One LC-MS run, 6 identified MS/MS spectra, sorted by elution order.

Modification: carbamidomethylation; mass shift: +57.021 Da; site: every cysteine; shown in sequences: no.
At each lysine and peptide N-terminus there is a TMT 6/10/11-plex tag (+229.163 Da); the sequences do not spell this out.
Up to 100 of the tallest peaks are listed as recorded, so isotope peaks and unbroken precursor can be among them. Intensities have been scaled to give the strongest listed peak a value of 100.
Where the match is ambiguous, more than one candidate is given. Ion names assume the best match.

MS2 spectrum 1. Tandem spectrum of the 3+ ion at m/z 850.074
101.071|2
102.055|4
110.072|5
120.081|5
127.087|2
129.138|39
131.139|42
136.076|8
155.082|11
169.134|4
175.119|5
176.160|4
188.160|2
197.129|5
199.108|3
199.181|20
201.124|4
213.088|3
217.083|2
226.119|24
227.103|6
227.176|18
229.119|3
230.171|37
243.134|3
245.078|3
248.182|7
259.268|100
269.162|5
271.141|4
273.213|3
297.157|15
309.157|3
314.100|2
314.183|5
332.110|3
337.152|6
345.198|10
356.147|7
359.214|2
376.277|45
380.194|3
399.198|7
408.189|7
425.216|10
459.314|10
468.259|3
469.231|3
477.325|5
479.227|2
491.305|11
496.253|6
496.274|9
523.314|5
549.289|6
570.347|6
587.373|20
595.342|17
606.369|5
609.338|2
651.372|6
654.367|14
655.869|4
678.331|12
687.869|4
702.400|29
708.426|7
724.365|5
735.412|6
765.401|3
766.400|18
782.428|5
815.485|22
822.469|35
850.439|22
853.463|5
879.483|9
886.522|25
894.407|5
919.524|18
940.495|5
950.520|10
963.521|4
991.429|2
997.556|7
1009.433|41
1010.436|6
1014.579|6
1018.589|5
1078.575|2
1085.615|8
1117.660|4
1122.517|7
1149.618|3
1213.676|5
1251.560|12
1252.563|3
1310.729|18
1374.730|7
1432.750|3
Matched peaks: 376.277: y1, 491.305: y2, 654.367: y3, 782.428: y4, 853.463: y5, 940.495: y6, 345.198: b1, 549.289: b3, 678.331: b4, 894.407: b6, 1009.433: b7, 1122.517: b8, 1251.560: b9, 765.401: y4-NH3, 991.429: b7-H2O, 314.100: int. TDD-H2O, 332.110: int. TDD, 101.071: imm Q, 102.055: imm E, 120.081: imm F, 136.076: imm Y, 230.171: whole tag, 129.138: reporter ion, 131.139: reporter ion, 1010.436: b7 M+1, 1252.563: b9 M+1
Peptide call: N[+0.9840]GFETDDLEIDESAQYDK (very strong)
Calculated mass: 2547.1906 Da; Cleavages seen: 13 of 17; Observed mass: 2547.200 Da

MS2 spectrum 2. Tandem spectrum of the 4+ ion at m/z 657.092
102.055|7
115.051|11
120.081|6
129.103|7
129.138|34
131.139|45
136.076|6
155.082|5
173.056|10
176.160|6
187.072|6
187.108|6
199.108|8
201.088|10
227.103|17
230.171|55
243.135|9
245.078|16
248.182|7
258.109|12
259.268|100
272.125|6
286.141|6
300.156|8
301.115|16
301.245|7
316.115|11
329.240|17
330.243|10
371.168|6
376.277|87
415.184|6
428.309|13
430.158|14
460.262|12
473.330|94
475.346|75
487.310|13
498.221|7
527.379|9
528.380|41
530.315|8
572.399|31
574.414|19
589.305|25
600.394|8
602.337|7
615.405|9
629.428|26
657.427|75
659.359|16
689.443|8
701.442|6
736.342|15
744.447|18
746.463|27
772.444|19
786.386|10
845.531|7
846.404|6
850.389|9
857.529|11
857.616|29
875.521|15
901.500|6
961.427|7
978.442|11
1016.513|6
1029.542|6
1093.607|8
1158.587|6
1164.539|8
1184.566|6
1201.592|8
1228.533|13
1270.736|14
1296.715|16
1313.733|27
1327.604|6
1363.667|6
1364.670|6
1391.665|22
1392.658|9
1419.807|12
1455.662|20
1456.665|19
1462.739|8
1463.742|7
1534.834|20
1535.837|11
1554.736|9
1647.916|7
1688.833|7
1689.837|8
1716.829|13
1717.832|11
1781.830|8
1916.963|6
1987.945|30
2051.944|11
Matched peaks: 376.277: y1, 475.346: y2, 574.414: y3, 689.443: y4, 746.463: y5, 845.531: y6, 1534.834: y12, 1647.916: y13, 460.262: b2, 589.305: b3, 736.342: b4, 850.389: b5, 978.442: b6, 1228.533: b8, 1327.604: b9, 1455.662: b10, 1554.736: b11, 2051.944: b16, 786.386: b5-CH4SO, 1164.539: b8-CH4SO, 1391.665: b10-CH4SO, 1716.829: b13-CH4SO, 1987.945: b16-CH4SO, 272.125: int. VGD, 286.141: int. EVG, 498.221: int. PEVGD, 102.055: imm E, 230.171: whole tag, 129.138: reporter ion, 131.139: reporter ion, 1392.658: b10-CH4SO M+1, 1456.665: b10 M+1, 1535.837: y12 M+1, 1717.832: b13-CH4SO M+1
Peptide call: TEEM[+15.9949]NQIDVQVPEVGDVVK and a sodium ion in place of a proton (+21.982 Da), position not fixed by the fragments (strong)
Observed mass: 2624.339 Da

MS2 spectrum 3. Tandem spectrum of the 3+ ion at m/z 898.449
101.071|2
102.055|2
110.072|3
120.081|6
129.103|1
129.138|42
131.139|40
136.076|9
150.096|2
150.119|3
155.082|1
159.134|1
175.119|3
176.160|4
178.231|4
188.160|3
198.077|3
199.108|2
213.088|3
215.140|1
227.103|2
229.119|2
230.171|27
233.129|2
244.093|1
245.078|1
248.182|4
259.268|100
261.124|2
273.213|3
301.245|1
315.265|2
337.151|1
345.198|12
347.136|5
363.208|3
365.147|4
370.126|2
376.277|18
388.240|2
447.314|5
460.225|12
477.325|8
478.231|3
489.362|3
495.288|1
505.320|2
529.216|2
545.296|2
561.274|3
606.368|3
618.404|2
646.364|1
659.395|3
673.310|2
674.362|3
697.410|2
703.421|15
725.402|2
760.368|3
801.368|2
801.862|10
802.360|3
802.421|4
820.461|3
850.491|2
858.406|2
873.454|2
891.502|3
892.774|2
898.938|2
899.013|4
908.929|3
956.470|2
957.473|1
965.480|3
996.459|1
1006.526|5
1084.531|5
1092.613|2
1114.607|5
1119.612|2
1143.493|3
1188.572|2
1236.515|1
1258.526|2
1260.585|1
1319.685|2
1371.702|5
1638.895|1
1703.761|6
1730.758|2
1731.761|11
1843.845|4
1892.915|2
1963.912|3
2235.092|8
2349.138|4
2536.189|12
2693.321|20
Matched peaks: 376.277: y1, 477.325: y2, 606.368: y3, 703.421: y4, 850.491: y5, 1092.613: y7, 1371.702: y10, 1892.915: y14, 2235.092: y17, 2349.138: y18, 345.198: b1, 1730.758: b13, 1843.845: b14, 892.774: p-NH3³⁺, 101.071: imm Q, 102.055: imm E, 120.081: imm F, 136.076: imm Y, 230.171: whole tag, 129.138: reporter ion, 131.139: reporter ion
Peptide call: DNTLQYQTEAADELFPETK with a sodium ion in place of a proton (+21.982 Da); the site is not settled (strong)
Observed mass: 2692.325 Da

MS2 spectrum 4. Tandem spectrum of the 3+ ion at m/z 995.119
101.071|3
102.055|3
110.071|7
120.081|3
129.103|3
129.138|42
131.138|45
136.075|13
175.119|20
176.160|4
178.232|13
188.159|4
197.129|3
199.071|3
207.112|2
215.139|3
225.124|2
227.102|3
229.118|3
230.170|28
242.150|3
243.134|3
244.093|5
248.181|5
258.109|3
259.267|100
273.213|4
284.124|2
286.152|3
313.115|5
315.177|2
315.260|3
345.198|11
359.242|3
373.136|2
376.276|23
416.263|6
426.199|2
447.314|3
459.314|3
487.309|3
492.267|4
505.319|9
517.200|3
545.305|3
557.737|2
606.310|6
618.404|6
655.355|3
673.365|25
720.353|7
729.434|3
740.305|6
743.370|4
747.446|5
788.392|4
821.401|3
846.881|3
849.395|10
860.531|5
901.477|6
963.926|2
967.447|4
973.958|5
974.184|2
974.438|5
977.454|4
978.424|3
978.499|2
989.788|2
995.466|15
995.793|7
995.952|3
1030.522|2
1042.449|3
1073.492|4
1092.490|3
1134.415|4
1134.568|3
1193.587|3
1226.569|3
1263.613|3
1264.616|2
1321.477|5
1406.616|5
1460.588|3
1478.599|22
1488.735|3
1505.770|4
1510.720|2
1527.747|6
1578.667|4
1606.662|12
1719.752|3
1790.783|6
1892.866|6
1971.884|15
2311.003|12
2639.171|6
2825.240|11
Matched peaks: 175.119: y1, 416.263: y3, 545.305: y4, 673.365: y5, 788.392: y6, 901.477: y7, 1030.522: y8, 1193.587: y9, 1505.770: y12, 1892.866: y15, 2639.171: y21, 345.198: b1, 492.267: b2, 606.310: b3, 720.353: b4, 849.395: b5, 977.454: b6, 1478.599: b10, 1606.662: b11, 1719.752: b12, 1790.783: b13, 2311.003: b17, 286.152: y2-NH3, 655.355: y5-H2O, 1488.735: y12-NH3, 1073.492: b7-H2O, 1460.588: b10-H2O, 821.401: a5, 1578.667: a11, 373.136: int. DQE, 101.071: imm Q, 102.055: imm E, 120.081: imm F, 136.075: imm Y, 230.170: whole tag, 129.138: reporter ion, 131.138: reporter ion
Peptide call: DFNNEQNYSDQIAYEIDQEIQR with a sodium ion in place of a proton (+21.982 Da); the site is not settled (strong)
Observed mass: 2982.335 Da

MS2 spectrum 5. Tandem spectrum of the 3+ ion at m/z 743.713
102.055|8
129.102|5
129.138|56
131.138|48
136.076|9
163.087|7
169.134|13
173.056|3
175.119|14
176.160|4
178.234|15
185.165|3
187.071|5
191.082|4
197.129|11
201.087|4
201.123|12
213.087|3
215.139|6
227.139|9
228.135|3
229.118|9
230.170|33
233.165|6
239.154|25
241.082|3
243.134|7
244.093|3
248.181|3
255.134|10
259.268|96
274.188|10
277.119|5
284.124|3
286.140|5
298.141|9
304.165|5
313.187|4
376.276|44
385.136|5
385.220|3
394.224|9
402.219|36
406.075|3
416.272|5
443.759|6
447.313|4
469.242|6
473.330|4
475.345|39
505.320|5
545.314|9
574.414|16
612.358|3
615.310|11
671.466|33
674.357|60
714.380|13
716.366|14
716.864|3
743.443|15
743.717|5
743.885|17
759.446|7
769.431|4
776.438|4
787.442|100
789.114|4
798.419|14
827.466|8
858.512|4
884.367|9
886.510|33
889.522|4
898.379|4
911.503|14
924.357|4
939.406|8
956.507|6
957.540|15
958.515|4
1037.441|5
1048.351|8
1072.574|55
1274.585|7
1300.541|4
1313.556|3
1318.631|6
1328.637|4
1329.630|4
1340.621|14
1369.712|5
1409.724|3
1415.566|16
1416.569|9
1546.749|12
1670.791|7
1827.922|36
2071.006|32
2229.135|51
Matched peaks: 376.276: y1, 505.320: y2, 776.438: y5, 889.522: y6, 1318.631: y9, 716.366: y10²⁺, 1546.749: y11, 1827.922: y14, 402.219: b2, 612.358: b4, 798.419: b6, 911.503: b7, 1340.621: b10, 743.717: p³⁺, 2229.135: p, 102.055: imm E, 136.076: imm Y, 230.170: whole tag, 129.138: reporter ion, 131.138: reporter ion, 716.864: y10²⁺ M+1
Peptide call: GDPIADLYEDIAAEEK plus a sodium ion in place of a proton (+21.982 Da), site not determined (strong)
Observed mass: 2228.117 Da

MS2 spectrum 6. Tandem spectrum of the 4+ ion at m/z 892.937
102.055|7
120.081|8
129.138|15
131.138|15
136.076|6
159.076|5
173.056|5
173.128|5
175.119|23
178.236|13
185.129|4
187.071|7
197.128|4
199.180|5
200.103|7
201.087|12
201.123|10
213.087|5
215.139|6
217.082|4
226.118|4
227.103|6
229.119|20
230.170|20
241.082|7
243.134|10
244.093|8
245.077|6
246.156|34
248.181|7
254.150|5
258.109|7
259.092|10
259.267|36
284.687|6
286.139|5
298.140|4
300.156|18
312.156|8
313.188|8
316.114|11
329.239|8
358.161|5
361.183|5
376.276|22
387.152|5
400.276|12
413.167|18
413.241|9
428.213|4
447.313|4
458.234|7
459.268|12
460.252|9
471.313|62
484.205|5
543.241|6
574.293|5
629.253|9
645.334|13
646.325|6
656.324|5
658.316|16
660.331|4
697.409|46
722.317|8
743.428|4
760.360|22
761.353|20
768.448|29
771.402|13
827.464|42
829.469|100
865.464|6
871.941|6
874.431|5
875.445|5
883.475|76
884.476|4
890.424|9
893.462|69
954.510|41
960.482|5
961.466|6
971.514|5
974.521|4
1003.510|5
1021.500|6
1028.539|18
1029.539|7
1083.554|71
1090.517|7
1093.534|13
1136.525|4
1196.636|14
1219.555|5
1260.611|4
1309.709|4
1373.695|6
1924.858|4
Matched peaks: 175.119: y1, 246.156: y2, 459.268: y4, 574.293: y5, 645.334: y6, 760.360: y7, 960.482: y9, 329.239: b1, 400.276: b2, 471.313: b3, 697.409: b5, 768.448: b6, 883.475: b7, 954.510: b8, 1083.554: b9, 1196.636: b10, 865.464: b7-H2O, 258.109: int. ADA, 286.139: int. ADV, 298.140: int. APE, 300.156: int. LN[+0.9840]A, 313.188: int. QAI, 316.114: int. EAD, 387.152: int. EADA, 413.167: int. PEAD, 428.213: int. LDQA, 484.205: int. PEADA, 102.055: imm E, 230.170: whole tag, 129.138: reporter ion, 131.138: reporter ion, 884.476: b7 M+1
Peptide call: VAAPEADAELIDLDQAIEEGAEESLN[+0.9840]ADVNAR (strong)
Calculated mass: 3567.7267 Da; Cleavages seen: 16 of 31; Observed mass: 3567.719 Da

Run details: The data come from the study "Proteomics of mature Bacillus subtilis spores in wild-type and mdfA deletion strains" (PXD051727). Organism of origin: Bacillus subtilis PY79. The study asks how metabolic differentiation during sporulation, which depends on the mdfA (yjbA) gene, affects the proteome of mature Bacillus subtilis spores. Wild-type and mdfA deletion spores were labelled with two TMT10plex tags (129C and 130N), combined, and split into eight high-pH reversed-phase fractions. Experimental condition: strain: PY79; material: mature spores; extract: high pH reversed-phase peptide fraction; fraction: 1. Digestion of the proteins employed trypsin. Measurements were performed with Orbitrap Fusion as the instrument.